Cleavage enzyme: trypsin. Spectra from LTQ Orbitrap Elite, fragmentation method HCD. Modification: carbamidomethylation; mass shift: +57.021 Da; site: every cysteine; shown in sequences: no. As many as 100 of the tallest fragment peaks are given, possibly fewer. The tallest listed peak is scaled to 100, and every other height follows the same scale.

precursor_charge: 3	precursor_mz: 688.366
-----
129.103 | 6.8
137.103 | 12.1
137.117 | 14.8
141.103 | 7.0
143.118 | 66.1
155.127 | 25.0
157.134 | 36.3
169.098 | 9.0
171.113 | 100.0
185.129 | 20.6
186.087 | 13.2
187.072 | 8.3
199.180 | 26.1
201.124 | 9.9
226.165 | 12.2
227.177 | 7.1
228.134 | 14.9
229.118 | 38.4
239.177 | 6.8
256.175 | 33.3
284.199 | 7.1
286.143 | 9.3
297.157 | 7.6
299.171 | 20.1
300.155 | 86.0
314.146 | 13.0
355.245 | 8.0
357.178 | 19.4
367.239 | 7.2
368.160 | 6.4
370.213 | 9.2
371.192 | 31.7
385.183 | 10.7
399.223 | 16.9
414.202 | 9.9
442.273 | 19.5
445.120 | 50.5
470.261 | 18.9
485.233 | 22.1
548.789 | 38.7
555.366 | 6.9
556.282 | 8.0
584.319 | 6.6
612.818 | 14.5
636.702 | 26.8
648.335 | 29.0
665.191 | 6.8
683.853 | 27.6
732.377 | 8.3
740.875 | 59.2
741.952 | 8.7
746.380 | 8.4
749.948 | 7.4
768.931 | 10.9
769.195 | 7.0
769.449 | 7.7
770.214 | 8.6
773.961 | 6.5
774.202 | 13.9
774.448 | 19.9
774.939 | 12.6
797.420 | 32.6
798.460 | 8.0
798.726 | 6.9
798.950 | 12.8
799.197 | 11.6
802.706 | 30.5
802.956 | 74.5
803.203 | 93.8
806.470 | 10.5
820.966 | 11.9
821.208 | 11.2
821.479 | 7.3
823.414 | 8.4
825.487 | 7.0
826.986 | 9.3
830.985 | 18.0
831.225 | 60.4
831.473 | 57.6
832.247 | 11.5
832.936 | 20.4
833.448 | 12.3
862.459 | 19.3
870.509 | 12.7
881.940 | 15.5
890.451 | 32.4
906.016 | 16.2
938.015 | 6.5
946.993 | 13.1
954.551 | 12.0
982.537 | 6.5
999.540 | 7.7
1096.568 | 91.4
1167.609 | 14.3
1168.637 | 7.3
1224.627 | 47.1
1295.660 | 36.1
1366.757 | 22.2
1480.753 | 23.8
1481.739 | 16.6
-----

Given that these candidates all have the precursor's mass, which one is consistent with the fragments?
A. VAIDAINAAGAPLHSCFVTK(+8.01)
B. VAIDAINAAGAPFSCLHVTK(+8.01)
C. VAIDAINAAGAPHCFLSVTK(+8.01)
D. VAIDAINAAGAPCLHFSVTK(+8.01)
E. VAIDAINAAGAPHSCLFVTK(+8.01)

C

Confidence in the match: high, 99%
Assigned peaks:
ion	m/z
y1	155.127
y2	256.175
y3	355.245
y4	442.273
y5	555.366
y7	862.459
y9	1096.568
y9++	548.789
y10	1167.609
y11	1224.627
y11++	612.818
y12	1295.660
y12++	648.335
y13++	683.853
y14	1480.753
y14++	740.875
y15++	797.420
y16++	832.936
y17++	890.451
y18++	946.993
b2	171.113
b3	284.199
b4	399.223
b5	470.261
y1-H2O	137.117
y17-NH3++	881.940
a2	143.118
int. AGAP	297.157
int. AIN	299.171
int. AID	300.155
int. NAAG	314.146
int. AIDA	371.192
int. DAIN	414.202